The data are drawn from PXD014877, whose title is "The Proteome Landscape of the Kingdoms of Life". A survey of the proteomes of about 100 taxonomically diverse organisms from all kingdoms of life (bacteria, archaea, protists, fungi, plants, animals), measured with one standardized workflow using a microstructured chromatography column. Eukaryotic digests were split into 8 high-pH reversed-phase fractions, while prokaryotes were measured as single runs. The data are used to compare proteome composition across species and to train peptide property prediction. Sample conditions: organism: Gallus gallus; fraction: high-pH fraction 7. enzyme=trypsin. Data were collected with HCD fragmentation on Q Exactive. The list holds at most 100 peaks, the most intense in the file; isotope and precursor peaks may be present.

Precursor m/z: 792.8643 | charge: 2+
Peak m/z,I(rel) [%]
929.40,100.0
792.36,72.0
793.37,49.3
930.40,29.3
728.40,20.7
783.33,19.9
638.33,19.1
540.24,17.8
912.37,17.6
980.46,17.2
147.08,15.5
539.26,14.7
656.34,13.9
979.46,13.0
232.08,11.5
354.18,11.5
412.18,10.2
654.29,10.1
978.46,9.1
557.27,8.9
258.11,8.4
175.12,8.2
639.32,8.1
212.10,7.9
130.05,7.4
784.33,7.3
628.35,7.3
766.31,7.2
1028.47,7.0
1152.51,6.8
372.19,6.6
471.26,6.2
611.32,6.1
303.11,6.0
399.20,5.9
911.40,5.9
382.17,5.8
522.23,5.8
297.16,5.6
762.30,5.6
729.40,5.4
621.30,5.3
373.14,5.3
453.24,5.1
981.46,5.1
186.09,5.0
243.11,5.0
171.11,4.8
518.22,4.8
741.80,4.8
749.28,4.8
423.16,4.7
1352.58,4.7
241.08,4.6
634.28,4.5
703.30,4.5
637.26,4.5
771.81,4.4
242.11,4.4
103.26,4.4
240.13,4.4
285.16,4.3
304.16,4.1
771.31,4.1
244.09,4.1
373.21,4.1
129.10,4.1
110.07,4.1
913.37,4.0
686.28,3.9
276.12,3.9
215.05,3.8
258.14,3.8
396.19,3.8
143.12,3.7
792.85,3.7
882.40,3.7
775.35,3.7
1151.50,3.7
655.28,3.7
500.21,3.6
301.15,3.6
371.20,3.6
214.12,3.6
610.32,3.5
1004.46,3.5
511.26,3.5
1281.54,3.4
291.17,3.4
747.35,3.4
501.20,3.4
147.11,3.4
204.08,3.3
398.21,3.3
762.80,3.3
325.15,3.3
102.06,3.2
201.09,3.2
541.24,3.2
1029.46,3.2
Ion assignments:
* 147.08 = y1 +Q
* 276.12 = y2 +E
* 518.22 = y4 +QN
* 703.30 = y6 +GQ
* 929.40 = y8 +PE
* 1028.47 = y9 +V
* 186.09 = b2 +GQ
* 243.11 = b3 +G
* 399.20 = b5 +GV
* 557.27 = b7 +SA
* 656.34 = b8 +V
* 130.05 = y1-NH3
* 258.11 = y2-H2O
* 373.14 = y3-NH3
* 500.21 = y4-H2O
* 501.20 = y4-NH3
* 686.28 = y6-NH3
* 911.40 = y8-H2O
* 912.37 = y8-NH3
* 382.17 = b5-NH3
* 539.26 = b7-H2O
* 540.24 = b7-NH3
* 638.33 = b8-H2O
* 639.32 = b8-NH3
* 371.20 = a5
* 143.12 = int. AV-CO
* 171.11 = int. AV
* 214.12 = int. GGV
* 240.13 = int. VSA-H2O
* 244.09 = int. NE
* 258.14 = int. VSA
* 301.15 = int. GGVS
* 412.18 = int. PEGQ
* 654.29 = int. PEGQQN
* 102.06 = imm E
* 913.37 = y8-NH3+i
* 930.40 = y8+i
Match: GQGGVSAVPEGQQNEQ (99%)
Mods: none | Molecular formula: C63H101N21O27 | Theoretical neutral mass: 1583.7176 Da | Precursor mass error: -2.2 ppm | Intensity explained: 45% | Backbone bonds with an ion: 9 of 15 | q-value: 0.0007 | Protein match: Protein SEC13 homolog (SEC13, A0A8V0ZWR5) | Protein positions: 321-336 | Taxon: Gallus gallus